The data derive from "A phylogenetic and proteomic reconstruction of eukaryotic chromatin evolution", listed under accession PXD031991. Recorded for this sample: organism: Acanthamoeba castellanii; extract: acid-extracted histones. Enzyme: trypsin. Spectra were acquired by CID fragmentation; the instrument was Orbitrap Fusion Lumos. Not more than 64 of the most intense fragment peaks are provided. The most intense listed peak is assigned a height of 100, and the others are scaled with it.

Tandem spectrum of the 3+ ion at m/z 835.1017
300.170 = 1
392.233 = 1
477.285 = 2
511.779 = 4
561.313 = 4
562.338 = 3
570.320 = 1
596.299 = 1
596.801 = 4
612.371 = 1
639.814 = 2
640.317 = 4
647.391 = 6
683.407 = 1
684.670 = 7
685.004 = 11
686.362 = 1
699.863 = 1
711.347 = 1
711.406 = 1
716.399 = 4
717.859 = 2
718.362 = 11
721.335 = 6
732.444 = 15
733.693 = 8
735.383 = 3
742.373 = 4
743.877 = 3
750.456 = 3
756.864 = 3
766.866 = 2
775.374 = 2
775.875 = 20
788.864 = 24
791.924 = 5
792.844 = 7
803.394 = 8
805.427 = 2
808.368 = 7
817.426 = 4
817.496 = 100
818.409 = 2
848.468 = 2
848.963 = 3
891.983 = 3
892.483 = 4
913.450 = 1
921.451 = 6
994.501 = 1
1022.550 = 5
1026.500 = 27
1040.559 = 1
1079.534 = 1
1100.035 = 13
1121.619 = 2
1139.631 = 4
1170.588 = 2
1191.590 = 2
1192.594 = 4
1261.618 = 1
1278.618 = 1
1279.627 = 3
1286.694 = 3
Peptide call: TVNLK(+56.03)AGGTNTVADAIISDDSGSIK
Estimated confidence: 30%
Peak annotations:
300.170 = 1 = none
392.233 = 1 = none
477.285 = 2 = none
511.779 = 4 = none
561.313 = 4 = none
562.338 = 3 = none
570.320 = 1 = none
596.299 = 1 = none
596.801 = 4 = none
612.371 = 1 = b5
639.814 = 2 = none
640.317 = 4 = none
647.391 = 6 = none
683.407 = 1 = b6
684.670 = 7 = none
685.004 = 11 = none
686.362 = 1 = none
699.863 = 1 = b14++
711.347 = 1 = none
711.406 = 1 = none
716.399 = 4 = none
717.859 = 2 = none
718.362 = 11 = none
721.335 = 6 = y7
732.444 = 15 = none
733.693 = 8 = none
735.383 = 3 = b15++
742.373 = 4 = none
743.877 = 3 = none
750.456 = 3 = none
756.864 = 3 = none
766.866 = 2 = none
775.374 = 2 = none
775.875 = 20 = none
788.864 = 24 = none
791.924 = 5 = b16++
792.844 = 7 = none
803.394 = 8 = y16++
805.427 = 2 = none
808.368 = 7 = y8
817.426 = 4 = none
817.496 = 100 = none
818.409 = 2 = none
848.468 = 2 = b17++
848.963 = 3 = b17++ M+1
891.983 = 3 = b18++
892.483 = 4 = b18++ M+1
913.450 = 1 = none
921.451 = 6 = y9
994.501 = 1 = none
1022.550 = 5 = none
1026.500 = 27 = none
1040.559 = 1 = none
1079.534 = 1 = none
1100.035 = 13 = none
1121.619 = 2 = none
1139.631 = 4 = none
1170.588 = 2 = b24-NH3++
1191.590 = 2 = none
1192.594 = 4 = none
1261.618 = 1 = none
1278.618 = 1 = none
1279.627 = 3 = none
1286.694 = 3 = none